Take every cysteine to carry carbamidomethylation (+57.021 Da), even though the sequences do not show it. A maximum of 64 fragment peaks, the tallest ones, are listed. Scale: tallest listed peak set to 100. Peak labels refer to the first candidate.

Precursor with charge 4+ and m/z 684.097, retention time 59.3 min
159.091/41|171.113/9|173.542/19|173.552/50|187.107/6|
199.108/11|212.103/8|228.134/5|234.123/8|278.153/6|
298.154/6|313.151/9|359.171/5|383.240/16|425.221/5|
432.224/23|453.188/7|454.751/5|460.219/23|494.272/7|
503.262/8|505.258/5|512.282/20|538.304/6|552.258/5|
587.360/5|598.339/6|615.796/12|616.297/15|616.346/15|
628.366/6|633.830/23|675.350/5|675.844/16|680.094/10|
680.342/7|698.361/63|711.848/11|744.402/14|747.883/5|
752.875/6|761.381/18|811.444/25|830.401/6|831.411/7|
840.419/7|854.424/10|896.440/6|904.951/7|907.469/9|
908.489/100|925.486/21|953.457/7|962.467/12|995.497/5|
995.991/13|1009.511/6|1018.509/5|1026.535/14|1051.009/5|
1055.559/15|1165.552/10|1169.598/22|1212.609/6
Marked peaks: 383.240: y3 +HVK | 512.282: y4 +E | 698.361: y5 +W | 811.444: y6 +L | 925.486: y7 +N | 1026.535: y8 +T | 1212.609: y9 +W | 995.497: y15++ | 503.262: b4 | 616.346: b5 +L | 744.402: b6 +Q | 907.469: b7 +Y | 1165.552: b9 +EE | 711.848: b11++ +KE | 761.381: b12++ +V | 854.424: b13++ +W | 904.951: b14++ +T | 1018.509: b16++ +NL | 494.272: y4-H2O | 1009.511: y8-NH3 | 505.258: y8-NH3++ | 1051.009: y16-NH3++ | 298.154: b2-NH3 | 598.339: b5-H2O | 752.875: b12-NH3++ | 896.440: b14-NH3++ | 953.457: b15-NH3++ | 228.134: NL internal | 453.188: WEH internal | 552.258: WEHV internal | 159.091: imm(W)
Best match: KWTSLQYEEKEVWTNLWEHVK (0.99)
Elemental formula: C128H185N31O36; Calculated mass: 2732.3599 Da; Cleavages seen: 13 of 20; Protein's organism: Mus musculus; Order taken from the database: K1-S4, K10-E11, H19-K21

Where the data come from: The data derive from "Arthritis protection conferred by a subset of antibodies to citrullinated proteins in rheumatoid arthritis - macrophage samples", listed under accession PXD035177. Species sampled: Mus musculus. The sample was digested using trypsin. The mass spectrometer used was Orbitrap Fusion Lumos, with HCD as the fragmentation method.